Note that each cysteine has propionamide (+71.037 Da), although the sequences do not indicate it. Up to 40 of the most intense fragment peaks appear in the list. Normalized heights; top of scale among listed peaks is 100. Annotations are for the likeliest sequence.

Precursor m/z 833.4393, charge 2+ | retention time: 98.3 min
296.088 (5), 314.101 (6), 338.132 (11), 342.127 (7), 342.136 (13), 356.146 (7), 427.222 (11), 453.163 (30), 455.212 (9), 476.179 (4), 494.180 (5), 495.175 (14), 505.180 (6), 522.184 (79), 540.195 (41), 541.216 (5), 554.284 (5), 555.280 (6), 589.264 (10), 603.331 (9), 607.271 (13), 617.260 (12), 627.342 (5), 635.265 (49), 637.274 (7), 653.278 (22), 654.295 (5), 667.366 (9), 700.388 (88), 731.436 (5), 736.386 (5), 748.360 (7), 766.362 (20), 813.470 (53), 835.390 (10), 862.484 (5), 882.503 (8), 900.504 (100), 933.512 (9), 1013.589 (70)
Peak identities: 603.331 = y5, 700.388 = y6 +P, 813.470 = y7 +L, 900.504 = y8 +S, 1013.589 = y9 +L, 338.132 = b3 +(-17.03)-QPE, 453.163 = b4 +D, 540.195 = b5 +S, 653.278 = b6 +L, 766.362 = b7 +L, 522.184 = b5-H2O, 635.265 = b6-H2O, 835.390 = b8-H2O, 342.127 = PED internal, 427.222 = SLPE internal, 455.212 = LPED internal, 554.284 = PEDIV internal
Candidates, best first: {"(-17.03)-QPEDSLLSLPEDIVK": 0.99}
Elemental formula: C74H120N16O27
Mass error: +7.9 ppm
Cleavages seen: 8 of 14
Taxon: Homo sapiens

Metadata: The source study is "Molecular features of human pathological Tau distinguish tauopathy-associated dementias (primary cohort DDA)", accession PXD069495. Sample species: Homo sapiens. Digestion: trypsin. Spectrometer: timsTOF Pro.